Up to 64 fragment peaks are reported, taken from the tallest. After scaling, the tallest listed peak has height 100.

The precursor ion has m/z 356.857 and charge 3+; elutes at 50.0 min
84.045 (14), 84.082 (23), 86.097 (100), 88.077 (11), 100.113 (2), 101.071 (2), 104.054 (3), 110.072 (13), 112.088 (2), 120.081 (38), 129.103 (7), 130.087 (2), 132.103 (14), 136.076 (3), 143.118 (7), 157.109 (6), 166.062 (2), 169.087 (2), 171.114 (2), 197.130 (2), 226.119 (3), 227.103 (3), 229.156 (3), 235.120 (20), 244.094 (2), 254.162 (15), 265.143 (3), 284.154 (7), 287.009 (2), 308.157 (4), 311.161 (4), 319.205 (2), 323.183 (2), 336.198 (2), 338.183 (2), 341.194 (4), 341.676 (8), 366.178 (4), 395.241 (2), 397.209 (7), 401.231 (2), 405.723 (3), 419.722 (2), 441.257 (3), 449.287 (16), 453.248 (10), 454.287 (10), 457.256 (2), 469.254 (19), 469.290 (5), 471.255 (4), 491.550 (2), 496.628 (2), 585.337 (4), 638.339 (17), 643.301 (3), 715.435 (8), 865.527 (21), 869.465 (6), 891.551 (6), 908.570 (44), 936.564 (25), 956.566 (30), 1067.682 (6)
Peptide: RPSQFPHSL
Chance of being right: 99%
Other possibilities: none found
Formula: C48H73N15O13 | Bonds covered: 5 of 8 | Source protein: Gamma-tubulin complex component 5 (TUBGCP5, Q96RT8) | Species: Homo sapiens | Stretches of unproven order: R1-P2, P6-S8
Assignments:
84.045  imm Q-NH3
86.097  imm L/I
101.071  imm Q
110.072  imm H
112.088  imm R-NH3
120.081  imm F
132.103  y1+
254.162  b2+
323.183  b3-H2O+
338.183  y3-H2O+
341.194  b3+
441.257  a4+
453.248  y4+
469.254  b4+

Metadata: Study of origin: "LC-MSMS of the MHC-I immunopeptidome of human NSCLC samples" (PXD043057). The biological material was derived from Homo sapiens. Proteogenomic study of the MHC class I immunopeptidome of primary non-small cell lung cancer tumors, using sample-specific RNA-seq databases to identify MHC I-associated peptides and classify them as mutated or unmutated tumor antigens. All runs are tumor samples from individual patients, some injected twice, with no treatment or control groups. Recorded for this sample: material: lung tumor tissue; clinical group: non-small cell lung carcinoma; extract: MHC class I immunoprecipitation (W6/32), eluted peptides. The peptides went into the measurement without being digested by a protease. For these measurements the instrument was orbitrap.